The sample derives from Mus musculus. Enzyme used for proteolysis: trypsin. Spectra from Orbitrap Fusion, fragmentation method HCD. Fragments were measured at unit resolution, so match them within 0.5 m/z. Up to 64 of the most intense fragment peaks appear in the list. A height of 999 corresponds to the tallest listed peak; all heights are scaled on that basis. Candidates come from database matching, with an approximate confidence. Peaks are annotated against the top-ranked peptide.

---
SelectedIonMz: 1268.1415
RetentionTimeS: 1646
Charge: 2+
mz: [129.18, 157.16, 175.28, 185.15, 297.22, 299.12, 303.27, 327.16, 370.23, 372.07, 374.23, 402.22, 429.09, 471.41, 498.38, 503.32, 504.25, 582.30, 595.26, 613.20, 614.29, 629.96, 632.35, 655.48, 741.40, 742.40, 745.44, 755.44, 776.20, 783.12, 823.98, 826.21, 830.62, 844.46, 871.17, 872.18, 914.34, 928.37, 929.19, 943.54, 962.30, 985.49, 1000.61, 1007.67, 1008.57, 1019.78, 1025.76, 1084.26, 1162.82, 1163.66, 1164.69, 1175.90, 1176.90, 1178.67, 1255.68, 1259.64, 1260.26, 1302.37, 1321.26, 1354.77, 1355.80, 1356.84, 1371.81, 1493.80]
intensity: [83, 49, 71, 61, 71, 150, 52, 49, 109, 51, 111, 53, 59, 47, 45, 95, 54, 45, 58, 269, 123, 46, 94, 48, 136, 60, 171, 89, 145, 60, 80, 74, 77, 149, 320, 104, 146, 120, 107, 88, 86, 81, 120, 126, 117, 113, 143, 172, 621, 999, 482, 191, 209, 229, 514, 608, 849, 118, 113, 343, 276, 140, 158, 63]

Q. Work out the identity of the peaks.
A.
175.28	y_1
185.15	b_2
299.12	b_3
303.27	y_2
370.23	b_4
374.23	y_3
498.38	b_5
503.32	y_4
595.26	b_6-H2O
613.20	b_6
614.29	b_6 iso1
632.35	y_5
741.40	b_7
742.40	b_7 iso1
745.44	y_6
783.12	y_13 2+
844.46	y_7
943.54	a_9
962.30	y_16 2+
1007.67	y_8
1019.78	y_17 2+
1493.80	y_12

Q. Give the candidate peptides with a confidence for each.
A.
1. AINAKDQTEATQEKYVLEEAQR: 99%

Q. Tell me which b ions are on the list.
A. b2, b3, b4, b5, b6 and b7.

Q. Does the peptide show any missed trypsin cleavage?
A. 2, namely after K5 and K14.

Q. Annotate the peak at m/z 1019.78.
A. At m/z 1019.78 the ion is y_17 2+, which denotes the last 17 residues (DQTEATQEKYVLEEAQR), charge 2+.